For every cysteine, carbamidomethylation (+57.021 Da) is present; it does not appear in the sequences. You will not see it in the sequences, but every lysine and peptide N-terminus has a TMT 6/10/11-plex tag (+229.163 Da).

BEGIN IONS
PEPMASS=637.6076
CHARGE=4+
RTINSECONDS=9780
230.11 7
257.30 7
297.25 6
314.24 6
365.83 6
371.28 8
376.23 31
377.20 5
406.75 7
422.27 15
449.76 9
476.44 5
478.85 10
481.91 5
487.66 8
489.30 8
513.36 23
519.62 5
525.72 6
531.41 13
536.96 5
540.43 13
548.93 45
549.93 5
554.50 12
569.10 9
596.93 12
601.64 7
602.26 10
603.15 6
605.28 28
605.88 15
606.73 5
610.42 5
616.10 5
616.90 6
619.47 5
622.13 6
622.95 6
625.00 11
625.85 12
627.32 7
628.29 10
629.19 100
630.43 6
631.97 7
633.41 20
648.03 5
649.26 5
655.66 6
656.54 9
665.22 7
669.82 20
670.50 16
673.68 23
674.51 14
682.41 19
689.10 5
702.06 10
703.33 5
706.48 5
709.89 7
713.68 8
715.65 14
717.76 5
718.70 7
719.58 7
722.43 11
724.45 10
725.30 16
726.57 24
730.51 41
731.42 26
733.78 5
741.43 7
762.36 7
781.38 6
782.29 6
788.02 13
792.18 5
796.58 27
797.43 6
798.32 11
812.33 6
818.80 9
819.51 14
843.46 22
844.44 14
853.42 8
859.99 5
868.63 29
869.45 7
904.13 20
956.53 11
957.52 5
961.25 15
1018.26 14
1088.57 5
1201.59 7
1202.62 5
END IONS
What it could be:
* QMLQLLMNHLANVANNHK 0.99
PTMs: only the fixed ones; Precursor error: +1.3 ppm; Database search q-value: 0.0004; Protein match: Rho GTPase-activating protein 26 (ARHGAP26, Q9UNA1); Location: 502-519; Observed mass: 2546.401 Da
Fragment matches: 371.28 [y4++], 376.23 [y1], 377.20 [y1 M+1], 449.76 [y10+++], 489.30 [b2], 513.36 [y2], 531.41 [y12+++], 548.93 [y8++], 569.10 [y13+++], 602.26 [b3], 605.28 [y9++], 627.32 [y3], 633.41 [precursor-H2O++++], 669.82 [b9++], 724.45 [y4-NH3], 726.57 [b10++], 730.51 [b4], 741.43 [y4], 796.58 [y12++], 812.33 [y5], 818.80 [b12++], 843.46 [b5], 844.44 [b5 M+1], 853.42 [y13++], 868.63 [b13++], 904.13 [b14++], 956.53 [b6], 957.52 [b6 M+1], 961.25 [b15++], 1018.26 [b16++], 1201.59 [b8], 1202.62 [b8 M+1]

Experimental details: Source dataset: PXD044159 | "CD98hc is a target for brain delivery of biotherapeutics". The sample derives from Homo sapiens. The study engineers an Fc-based transport vehicle binding CD98hc (SLC3A2) to carry antibodies across the blood-brain barrier, and characterises its kinetics and biodistribution in knock-in mice and cynomolgus monkeys. These runs are TMT-multiplexed proteomics of isolated brain vessels (capillaries), likely used to profile membrane transporter targets such as CD98hc at the blood-brain barrier. The runs are two TMT sets, each split into 8 high-pH fractions. For digestion, trypsin was used. Fragmentation was carried out by CID, with Orbitrap Fusion as the instrument. The fragment scans are low resolution (about ±0.5 m/z).